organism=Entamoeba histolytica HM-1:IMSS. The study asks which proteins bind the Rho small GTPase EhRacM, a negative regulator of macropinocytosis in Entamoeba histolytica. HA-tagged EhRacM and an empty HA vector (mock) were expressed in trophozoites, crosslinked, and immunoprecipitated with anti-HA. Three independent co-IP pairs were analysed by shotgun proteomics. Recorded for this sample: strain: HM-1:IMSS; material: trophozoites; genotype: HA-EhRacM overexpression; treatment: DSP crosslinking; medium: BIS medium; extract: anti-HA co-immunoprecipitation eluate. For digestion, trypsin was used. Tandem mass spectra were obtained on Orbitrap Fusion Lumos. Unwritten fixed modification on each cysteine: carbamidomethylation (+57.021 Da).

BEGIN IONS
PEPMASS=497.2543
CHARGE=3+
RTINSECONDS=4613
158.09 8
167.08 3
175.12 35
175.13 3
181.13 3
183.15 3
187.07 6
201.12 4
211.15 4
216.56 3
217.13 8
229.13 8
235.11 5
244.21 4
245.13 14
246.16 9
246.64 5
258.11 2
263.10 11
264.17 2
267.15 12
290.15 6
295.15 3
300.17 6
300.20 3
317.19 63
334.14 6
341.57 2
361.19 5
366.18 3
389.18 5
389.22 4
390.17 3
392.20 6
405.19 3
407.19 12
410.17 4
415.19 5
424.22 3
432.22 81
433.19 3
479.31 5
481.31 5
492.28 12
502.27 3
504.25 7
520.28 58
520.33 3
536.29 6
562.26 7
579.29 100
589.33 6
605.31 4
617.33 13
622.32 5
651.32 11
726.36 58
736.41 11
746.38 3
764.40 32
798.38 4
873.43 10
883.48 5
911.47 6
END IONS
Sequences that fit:
* KYDIPFFFDAAR [0.99]
Modifications: none; Elemental formula: C73H100N16O18; Theoretical neutral mass: 1488.7402 Da; Precursor error: +0.6 ppm; Protein's organism: Entamoeba histolytica
Peak labels: 175.12 is y1 | 246.16 is y2 | 317.19 is y3 | 432.22 is y4 | 579.29 is y5 | 290.15 is y5^2+ | 726.36 is y6 | 873.43 is y7 | 407.19 is b3 | 520.28 is b4 | 617.33 is b5 | 764.40 is b6 | 911.47 is b7 | 158.09 is y1-NH3 | 229.13 is y2-NH3 | 300.17 is y3-NH3 | 415.19 is y4-NH3 | 562.26 is y5-NH3 | 389.18 is b3-H2O | 390.17 is b3-NH3 | 502.27 is b4-H2O | 746.38 is b6-H2O | 264.17 is a2 | 492.28 is a4 | 589.33 is a5 | 736.41 is a6 | 883.48 is a7 | 183.15 is internal IP-CO | 187.07 is internal DA | 211.15 is internal IP | 217.13 is internal PF-CO | 235.11 is internal FD-CO | 245.13 is internal PF | 258.11 is internal DAA | 263.10 is internal FD | 267.15 is internal FF-CO | 295.15 is internal FF | 334.14 is internal FDA | 392.20 is internal PFF | 410.17 is internal FFD